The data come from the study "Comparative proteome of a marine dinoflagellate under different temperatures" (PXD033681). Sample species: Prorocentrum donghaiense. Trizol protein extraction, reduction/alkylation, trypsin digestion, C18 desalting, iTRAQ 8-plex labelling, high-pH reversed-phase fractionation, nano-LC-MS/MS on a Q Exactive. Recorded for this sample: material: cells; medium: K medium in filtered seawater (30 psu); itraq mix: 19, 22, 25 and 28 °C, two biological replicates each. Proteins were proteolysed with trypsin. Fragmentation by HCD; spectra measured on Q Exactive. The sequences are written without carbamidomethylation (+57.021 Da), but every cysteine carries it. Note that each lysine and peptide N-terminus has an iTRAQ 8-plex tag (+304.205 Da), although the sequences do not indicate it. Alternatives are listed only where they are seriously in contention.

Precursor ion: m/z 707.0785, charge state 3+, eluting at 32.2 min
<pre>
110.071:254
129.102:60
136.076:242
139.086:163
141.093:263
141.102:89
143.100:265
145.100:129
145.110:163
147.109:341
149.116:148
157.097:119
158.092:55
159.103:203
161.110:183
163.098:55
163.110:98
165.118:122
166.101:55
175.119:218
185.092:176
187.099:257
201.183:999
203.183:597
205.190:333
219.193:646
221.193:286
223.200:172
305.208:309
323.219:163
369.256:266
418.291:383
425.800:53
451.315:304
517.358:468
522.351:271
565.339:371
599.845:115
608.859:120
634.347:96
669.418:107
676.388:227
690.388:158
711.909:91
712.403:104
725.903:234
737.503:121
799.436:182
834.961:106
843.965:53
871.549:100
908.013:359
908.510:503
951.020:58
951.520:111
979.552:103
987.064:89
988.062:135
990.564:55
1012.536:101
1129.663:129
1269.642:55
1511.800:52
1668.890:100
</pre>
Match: KLAADSYAFAK with a sodium ion in place of a proton (+21.982 Da) (unlocalised) [90%]
Protein match: Peridinin-chlorophyll a-binding protein (PCP, A0A2U8YM09)
Residues: 62-72
What each peak is:
  565.339 b5++
  305.208 tag ion
  451.315 y1
  522.351 y2
  369.256 b1++
  136.076 immonium Y
  725.903 b8++
  799.436 b9++
  690.388 b7++
  1129.663 b5
  737.503 b1
  608.859 b6++
  599.845 b6-H2O++
  669.418 y3
  834.961 b10++
  1668.890 b10
  1269.642 y9
  990.564 y6
  425.800 b2++